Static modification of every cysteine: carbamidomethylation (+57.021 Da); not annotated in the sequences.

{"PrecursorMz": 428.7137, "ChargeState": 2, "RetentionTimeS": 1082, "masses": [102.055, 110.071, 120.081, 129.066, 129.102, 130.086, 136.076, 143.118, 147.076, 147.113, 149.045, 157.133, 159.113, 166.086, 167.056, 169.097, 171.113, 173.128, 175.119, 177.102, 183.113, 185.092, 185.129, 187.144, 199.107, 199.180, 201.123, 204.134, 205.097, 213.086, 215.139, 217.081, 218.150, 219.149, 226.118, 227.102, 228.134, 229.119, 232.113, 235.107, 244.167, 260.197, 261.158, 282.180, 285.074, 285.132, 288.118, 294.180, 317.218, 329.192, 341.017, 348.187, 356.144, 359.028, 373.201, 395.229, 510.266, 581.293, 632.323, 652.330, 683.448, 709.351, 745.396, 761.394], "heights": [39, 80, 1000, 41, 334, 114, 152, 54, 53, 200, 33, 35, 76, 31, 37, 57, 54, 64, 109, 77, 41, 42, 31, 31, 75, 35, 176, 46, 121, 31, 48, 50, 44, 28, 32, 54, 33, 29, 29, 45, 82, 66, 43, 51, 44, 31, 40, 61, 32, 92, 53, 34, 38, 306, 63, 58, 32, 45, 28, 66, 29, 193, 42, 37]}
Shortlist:
1. FGAADTFK [almost certain]
Chemical formula: C40H57N9O12
Mass error: +0.2 ppm
Matched intensity: 44%
Bond coverage: 6 of 7
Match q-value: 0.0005
Precursor neutral mass: 855.413 Da
Residues whose order the peaks leave open: A4-D5
Assignments:
  120.081 Imm-F
  129.102 y1-H2O
  130.086 y1-NH3
  147.113 y1
  177.102 a2
  205.097 b2
  288.118 internal ADT
  294.180 y2
  395.229 y3
  581.293 y5
  652.330 y6
  709.351 y7

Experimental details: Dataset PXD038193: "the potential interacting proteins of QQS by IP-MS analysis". The sample is from Arabidopsis thaliana. Conditions of this sample: material: anthers; time: flower stage 12-15; genotype: wild type; extract: anti-FLAG immunoprecipitation. The peptides result from digestion with trypsin. Data were collected with HCD fragmentation on LTQ.